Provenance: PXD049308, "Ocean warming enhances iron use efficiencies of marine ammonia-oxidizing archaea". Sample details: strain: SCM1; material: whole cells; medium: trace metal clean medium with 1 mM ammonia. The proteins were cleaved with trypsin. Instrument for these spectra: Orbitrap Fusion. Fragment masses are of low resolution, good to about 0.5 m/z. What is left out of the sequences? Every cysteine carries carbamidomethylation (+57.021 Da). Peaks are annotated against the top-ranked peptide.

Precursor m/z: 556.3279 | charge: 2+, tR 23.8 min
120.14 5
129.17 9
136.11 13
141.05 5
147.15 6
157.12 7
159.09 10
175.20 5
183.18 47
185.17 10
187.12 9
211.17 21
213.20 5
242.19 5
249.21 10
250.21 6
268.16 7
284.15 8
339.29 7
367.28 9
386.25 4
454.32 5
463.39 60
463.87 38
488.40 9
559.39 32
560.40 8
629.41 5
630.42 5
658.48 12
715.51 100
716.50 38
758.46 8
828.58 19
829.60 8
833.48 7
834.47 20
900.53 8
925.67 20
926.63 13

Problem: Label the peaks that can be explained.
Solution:
175.20,y1 +R
488.40,y4 +VTI
559.39,y5 +A
658.48,y6 +V
715.51,y7 +G
828.58,y8 +I
925.67,y9 +P
463.39,y9²⁺
187.12,b2 +GE
284.15,b3 +P
454.32,b5 +IG
157.12,y1-H2O
159.09,a2
560.40,y5 iso1
716.50,y7 iso1
829.60,y8 iso1
926.63,y9 iso1

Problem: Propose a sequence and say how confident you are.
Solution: GEPIGVAVTIR 0.99

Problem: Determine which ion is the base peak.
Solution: mz=715.51; ion=y7; description=the last 7 residues (GVAVTIR), charge 1+

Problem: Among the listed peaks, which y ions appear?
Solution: y1, y4, y5, y6, y7, y8 and y9.

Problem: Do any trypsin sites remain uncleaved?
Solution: Zero missed sites.

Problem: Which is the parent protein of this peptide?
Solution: Large ribosomal subunit protein uL5 (rpl5, A9A5I2), residues 62 to 72.